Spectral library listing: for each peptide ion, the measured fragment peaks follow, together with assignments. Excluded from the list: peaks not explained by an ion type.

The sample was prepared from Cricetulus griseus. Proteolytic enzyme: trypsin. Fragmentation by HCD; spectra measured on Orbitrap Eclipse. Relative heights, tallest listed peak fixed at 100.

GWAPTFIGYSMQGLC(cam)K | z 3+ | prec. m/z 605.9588
147.113 10 y1
159.092 8 immonium W
171.113 11 internal IG
181.097 13 internal PT-H2O
199.108 14 internal PT
216.113 46 a2
244.108 100 b2
307.144 44 y2
315.146 21 b3
328.166 22 internal PTF-H2O
346.177 25 internal PTF
417.214 11 internal APTF
420.228 9 y3
459.261 12 internal PTFI
477.250 63 y4
588.283 32 y5-NH3
632.320 11 a6
642.305 14 b6-H2O
660.315 30 b6
736.349 42 y6
751.364 14 y13^2+
773.398 8 b7
786.882 8 y14^2+
812.410 7 b8-H2O
823.380 89 y7
830.420 16 b8
986.444 25 y8
1025.459 8 y9-H2O
1043.465 98 y9
1156.548 20 y10
1303.616 13 y11
1404.663 7 y12
Assignment confidence: very strong, 99%

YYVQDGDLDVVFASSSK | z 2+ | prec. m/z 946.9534
228.134 17 internal VQ
234.145 6 y2
244.093 7 internal QD
299.139 97 a2
321.177 10 y3
327.134 100 b2
343.162 11 internal VQD
391.198 4 internal YVQ
408.210 21 y4
416.142 5 internal QDGD
426.203 18 b3
479.247 23 y5
626.316 46 y6
669.288 4 b5
725.382 27 y7
734.351 7 y14^2+
824.453 18 y8
939.479 26 y9
1052.563 24 y10
1167.588 10 y11
1224.612 46 y12
1339.638 67 y13
1449.687 10 y14-H2O
1450.673 34 y14-NH3
1467.698 35 y14
1566.766 22 y15
Assignment confidence: very strong, 99%

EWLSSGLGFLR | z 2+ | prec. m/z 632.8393
120.081 10 immonium F
173.129 5 internal LS-CO
175.119 11 y1
201.124 11 internal LS
288.135 25 a2
298.119 25 b2-H2O
316.130 28 b2
411.203 10 b3-H2O
429.214 5 b3
492.293 20 y4
498.235 6 b4-H2O
605.378 6 y5
662.399 30 y6
749.431 42 y7
836.462 100 y8
949.546 56 y9
Assignment confidence: very strong, 99%